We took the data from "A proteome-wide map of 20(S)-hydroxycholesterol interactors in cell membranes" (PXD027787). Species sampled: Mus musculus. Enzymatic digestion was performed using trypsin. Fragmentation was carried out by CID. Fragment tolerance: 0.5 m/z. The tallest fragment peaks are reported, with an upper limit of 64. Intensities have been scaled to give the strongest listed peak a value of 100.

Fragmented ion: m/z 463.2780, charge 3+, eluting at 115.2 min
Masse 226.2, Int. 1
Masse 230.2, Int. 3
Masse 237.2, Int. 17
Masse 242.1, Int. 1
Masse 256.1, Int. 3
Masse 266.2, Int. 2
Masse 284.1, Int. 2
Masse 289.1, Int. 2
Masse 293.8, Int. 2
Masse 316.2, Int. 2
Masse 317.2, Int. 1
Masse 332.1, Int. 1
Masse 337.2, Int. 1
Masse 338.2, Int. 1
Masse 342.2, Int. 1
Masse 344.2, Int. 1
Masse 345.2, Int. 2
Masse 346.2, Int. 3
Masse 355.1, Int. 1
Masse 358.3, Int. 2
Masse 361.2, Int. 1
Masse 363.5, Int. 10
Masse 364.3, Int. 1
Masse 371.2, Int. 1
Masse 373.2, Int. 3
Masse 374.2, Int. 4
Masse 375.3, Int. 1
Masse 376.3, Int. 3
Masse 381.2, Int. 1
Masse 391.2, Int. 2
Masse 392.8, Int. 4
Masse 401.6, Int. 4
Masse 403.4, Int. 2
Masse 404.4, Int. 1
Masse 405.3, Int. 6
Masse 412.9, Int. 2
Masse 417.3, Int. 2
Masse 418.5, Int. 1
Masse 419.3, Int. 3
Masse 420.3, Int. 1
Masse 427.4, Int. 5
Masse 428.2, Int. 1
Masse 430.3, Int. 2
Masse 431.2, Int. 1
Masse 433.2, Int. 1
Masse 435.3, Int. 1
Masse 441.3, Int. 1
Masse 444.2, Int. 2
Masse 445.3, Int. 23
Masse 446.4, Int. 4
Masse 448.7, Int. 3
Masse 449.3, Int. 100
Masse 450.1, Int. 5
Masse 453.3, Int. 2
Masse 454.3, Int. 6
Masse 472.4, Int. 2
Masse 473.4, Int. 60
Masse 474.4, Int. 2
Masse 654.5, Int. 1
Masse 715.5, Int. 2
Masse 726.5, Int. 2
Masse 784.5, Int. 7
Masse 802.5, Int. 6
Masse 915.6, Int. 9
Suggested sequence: no confident match
Precursor neutral mass: 1386.812 Da